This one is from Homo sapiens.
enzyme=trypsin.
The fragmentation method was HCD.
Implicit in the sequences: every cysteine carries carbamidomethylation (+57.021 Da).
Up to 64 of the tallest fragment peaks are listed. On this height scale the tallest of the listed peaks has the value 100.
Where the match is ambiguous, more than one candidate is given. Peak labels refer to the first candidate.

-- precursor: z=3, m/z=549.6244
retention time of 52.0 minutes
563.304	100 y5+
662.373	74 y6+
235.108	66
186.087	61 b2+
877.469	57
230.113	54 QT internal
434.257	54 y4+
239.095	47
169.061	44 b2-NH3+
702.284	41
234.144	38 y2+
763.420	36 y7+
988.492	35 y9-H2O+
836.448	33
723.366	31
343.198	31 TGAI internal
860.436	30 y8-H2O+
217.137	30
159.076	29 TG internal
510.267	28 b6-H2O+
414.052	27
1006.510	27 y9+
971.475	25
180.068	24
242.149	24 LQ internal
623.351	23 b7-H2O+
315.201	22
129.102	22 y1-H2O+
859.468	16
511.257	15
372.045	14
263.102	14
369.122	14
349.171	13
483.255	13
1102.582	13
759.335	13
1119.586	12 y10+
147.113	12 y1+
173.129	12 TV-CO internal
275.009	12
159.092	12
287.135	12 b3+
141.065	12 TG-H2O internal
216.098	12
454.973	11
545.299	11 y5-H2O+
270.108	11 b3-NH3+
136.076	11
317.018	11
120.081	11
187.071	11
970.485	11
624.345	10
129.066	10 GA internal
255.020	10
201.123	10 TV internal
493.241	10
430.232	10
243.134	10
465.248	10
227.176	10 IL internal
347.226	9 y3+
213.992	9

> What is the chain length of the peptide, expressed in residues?
Length: 16 residues.

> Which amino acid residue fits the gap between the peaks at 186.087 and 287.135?
gap=101.048; residue=threonine (T); residue mass=101.048

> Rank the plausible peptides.
GQTGAILQDTVESLSK, high

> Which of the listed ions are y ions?
y1, y2, y3, y4, y5, y6, y7, y9 and y10.

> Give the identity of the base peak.
The peak at m/z 563.304 is the ion y5+, which here means the last 5 residues (ESLSK), charge 1+.